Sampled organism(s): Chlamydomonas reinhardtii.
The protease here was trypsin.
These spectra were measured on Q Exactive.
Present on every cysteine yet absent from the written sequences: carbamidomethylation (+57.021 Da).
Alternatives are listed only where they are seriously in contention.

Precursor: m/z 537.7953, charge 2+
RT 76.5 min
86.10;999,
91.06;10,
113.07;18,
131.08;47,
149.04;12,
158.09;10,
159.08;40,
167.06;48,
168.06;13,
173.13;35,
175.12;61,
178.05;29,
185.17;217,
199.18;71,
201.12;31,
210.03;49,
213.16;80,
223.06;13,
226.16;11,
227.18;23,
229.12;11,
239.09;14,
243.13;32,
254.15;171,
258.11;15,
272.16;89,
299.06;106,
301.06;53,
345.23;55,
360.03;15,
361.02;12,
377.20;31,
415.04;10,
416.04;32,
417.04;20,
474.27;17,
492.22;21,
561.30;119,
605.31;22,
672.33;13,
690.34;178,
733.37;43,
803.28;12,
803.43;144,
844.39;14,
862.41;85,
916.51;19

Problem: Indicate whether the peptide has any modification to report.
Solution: Modifications to report: none.

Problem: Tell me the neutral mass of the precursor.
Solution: Taking the proton mass 1.00728 off the m/z and then multiplying by 2 gives 1073.576 Da.

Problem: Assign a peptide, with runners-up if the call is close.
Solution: ASILESEGLR
Confidence: high

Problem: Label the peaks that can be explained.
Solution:
y1: 175.12
y3: 345.23
y4: 474.27
y5: 561.30
y6: 690.34
y7: 803.43
y8: 916.51
b2: 159.08
b3: 272.16
y1-NH3: 158.09
y6-H2O: 672.33
b3-H2O: 254.15
a2: 131.08
internal SI-CO: 173.13
internal IL-CO: 199.18
internal SI: 201.12
internal IL: 227.18
internal LE: 243.13
Imm-L/I: 86.10

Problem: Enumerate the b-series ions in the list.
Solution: b2 and b3.

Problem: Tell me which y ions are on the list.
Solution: y1, y3, y4, y5, y6, y7 and y8.

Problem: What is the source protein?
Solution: Band 7 domain-containing protein (CHLRE_19g750847v5, A0A2K3CNF3), residues 259 to 268.